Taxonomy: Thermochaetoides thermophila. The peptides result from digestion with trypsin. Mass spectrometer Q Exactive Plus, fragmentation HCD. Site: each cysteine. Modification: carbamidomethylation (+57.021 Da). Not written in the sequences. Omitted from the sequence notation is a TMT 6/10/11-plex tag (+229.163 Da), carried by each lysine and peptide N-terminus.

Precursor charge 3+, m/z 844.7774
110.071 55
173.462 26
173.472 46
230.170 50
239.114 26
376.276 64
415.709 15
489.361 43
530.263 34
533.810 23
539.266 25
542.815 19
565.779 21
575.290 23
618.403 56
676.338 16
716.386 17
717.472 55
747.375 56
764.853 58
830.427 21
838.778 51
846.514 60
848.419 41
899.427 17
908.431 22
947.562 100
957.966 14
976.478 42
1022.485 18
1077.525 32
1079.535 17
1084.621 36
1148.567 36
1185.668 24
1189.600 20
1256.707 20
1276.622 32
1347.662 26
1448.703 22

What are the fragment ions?
110.071,immonium H
230.170,cleaved tag
239.114,TH internal
376.276,y1
489.361,y2
533.810,y7-H2O++
542.815,y7++
575.290,b3
618.403,y3
676.338,b4
717.472,y4
747.375,b5
838.778,prec-H2O+++
846.514,y5
848.419,b6
899.427,b15-H2O++
908.431,b15++
947.562,y6
957.966,b16++
976.478,b7
1022.485,b17++
1077.525,b8
1084.621,y7
1148.567,b9
1185.668,y8
1256.707,y9
1276.622,b10
1347.662,b11
1448.703,b12

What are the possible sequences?
  ESETATQTAQATHTEVEIK | near certain